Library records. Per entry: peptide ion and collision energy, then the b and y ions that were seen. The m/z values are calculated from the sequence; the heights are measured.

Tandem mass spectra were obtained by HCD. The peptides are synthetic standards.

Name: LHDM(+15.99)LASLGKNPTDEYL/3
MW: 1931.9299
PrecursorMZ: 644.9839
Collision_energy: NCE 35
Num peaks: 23
132.102 100 y1
251.150 86 b2
257.110 5 b4^2
295.165 65 y2
313.652 3 b5^2
349.171 5 b6^2
366.177 40 b3
392.687 6 b7^2
513.213 54 b4
598.808 14 b11^2
626.297 51 b5
647.335 4 b12^2
697.334 45 b6
697.858 6 b13^2
737.335 8 y6
755.372 14 b14^2
784.366 30 b7
819.893 14 b15^2
897.450 21 b8
954.471 15 b9
1036.495 6 y9
1082.566 6 b10
1196.609 6 b11

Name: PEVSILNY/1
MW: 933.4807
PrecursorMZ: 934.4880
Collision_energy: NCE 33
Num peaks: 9
182.081 2 y1
227.103 100 b2
296.124 13 y2
326.171 97 b3
409.208 39 y3
413.203 70 b4
526.287 27 b5
639.371 15 b6
753.414 6 b7

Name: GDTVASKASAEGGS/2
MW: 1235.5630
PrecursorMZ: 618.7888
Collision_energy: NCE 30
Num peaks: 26
106.050 18 y1
163.071 16 y2
173.056 5 b2
220.093 8 y3
274.103 50 b3
349.135 7 y4
373.172 14 b4
420.173 5 y5
444.209 9 b5
482.241 2 y11^2
507.205 4 y6
531.241 5 b6
566.267 2 b13^2
578.242 5 y7
659.336 2 b7
706.337 15 y8
730.373 7 b8
793.369 50 y9
817.405 8 b9
864.406 100 y10
888.442 6 b10
963.474 17 y11
1017.485 12 b11
1064.522 2 y12
1074.506 4 b12
1131.528 1 b13

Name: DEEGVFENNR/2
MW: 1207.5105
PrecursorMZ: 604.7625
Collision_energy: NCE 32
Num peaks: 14
175.119 5 y1
245.077 49 b2
289.162 3 y2
340.162 3 y5^2
374.119 9 b3
403.205 17 y3
431.141 19 b4
530.209 3 b5
532.247 23 y4
547.249 1 y9^2
679.316 100 y5
778.384 14 y6
835.406 51 y7
964.448 24 y8

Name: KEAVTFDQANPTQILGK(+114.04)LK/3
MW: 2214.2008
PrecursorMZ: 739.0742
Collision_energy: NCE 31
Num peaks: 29
147.113 16 y1
258.145 10 b2
260.197 17 y2
329.182 7 b3
396.200 8 b7^2
428.250 29 b4
460.230 5 b8^2
495.748 6 b9^2
502.335 12 y3
529.298 21 b5
552.770 5 b10^2
556.345 69 y9^2
559.356 84 y4
601.296 8 b11^2
613.367 8 y10^2
651.820 9 b12^2
672.440 100 y5
676.366 22 b6
715.849 4 b13^2
772.391 5 b14^2
785.524 65 y6
791.393 36 b7
913.583 49 y7
919.452 34 b8
990.489 41 b9
1014.631 24 y8
1104.532 69 b10
1111.683 68 y9
1225.726 8 y10

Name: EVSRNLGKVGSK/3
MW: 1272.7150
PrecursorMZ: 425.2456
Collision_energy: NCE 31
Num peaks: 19
147.113 26 y1
229.118 3 b2
234.145 7 y2
259.668 4 y5^2
288.179 6 y6^2
291.166 31 y3
344.721 3 y7^2
390.235 38 y4
401.743 3 y8^2
479.793 4 y9^2
518.330 8 y5
520.796 4 b10^2
523.309 100 y10^2
564.312 20 b11^2
572.844 23 y11^2
575.351 38 y6
586.294 6 b5
699.378 4 b6
756.400 6 b7

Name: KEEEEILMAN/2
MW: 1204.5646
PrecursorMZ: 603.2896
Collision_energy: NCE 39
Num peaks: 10
133.061 100 y1
204.098 32 y2
258.145 6 b2
335.138 4 y3
387.187 5 b3
516.230 4 b4
645.273 19 b5
758.357 30 b6
871.441 19 b7
1002.481 2 b8

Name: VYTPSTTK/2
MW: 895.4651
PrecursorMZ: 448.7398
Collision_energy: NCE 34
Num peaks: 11
147.113 22 y1
248.160 15 y2
263.139 32 b2
267.150 12 y5^2
317.674 2 y6^2
349.208 19 y3
364.187 6 b3
436.240 22 y4
533.293 100 y5
634.341 86 y6
797.404 26 y7